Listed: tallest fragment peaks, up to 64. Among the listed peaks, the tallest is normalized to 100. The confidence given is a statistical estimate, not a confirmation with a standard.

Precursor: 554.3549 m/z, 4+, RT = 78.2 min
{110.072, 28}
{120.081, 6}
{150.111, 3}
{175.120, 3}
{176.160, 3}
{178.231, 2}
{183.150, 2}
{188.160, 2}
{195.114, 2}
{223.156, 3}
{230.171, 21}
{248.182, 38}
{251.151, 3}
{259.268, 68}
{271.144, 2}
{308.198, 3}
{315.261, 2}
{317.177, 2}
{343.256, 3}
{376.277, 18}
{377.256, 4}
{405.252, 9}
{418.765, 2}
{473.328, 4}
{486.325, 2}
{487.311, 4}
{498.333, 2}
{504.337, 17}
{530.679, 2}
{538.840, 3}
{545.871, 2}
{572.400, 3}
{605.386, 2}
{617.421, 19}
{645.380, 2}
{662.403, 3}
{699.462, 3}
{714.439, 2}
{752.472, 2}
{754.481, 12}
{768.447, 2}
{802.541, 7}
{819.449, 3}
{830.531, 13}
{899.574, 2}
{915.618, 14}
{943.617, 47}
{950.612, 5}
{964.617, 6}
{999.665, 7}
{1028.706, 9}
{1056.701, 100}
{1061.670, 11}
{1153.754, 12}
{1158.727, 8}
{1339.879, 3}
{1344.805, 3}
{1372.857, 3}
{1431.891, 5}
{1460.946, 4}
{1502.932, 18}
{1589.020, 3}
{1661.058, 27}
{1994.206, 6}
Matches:
#1 [TMT6plex]-K[TMT6plex]GWLIPPPLHLQK[TMT6plex]	high, 99%
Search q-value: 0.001; Protein: Uncharacterized protein YvdQ (yvdQ, O06998); Measured neutral mass: 2213.390 Da
Fragment assignments: 1056.701 = b5+, 943.617 = b4+, 110.072 = immonium H, 230.171 = intact tag, 617.421 = y3+, 376.277 = y1+, 504.337 = y2+, 915.618 = a4+, 830.531 = b3+, 1153.754 = b6+, 754.481 = y4+, 1061.670 = y7+, 1028.706 = a5+, 405.252 = IPPP internal, 1158.727 = y8+, 802.541 = a3+, 964.617 = y6+, 1460.946 = b9+, 487.311 = y2-NH3+, 251.151 = LH internal, 308.198 = IPP internal, 223.156 = LH-CO internal, 195.114 = PP internal, 486.325 = y2-H2O+

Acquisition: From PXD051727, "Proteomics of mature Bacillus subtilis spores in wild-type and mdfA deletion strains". The sample analysed here came from Bacillus subtilis PY79. The proteins had been digested by trypsin. Measurements were performed with Orbitrap Fusion as the instrument.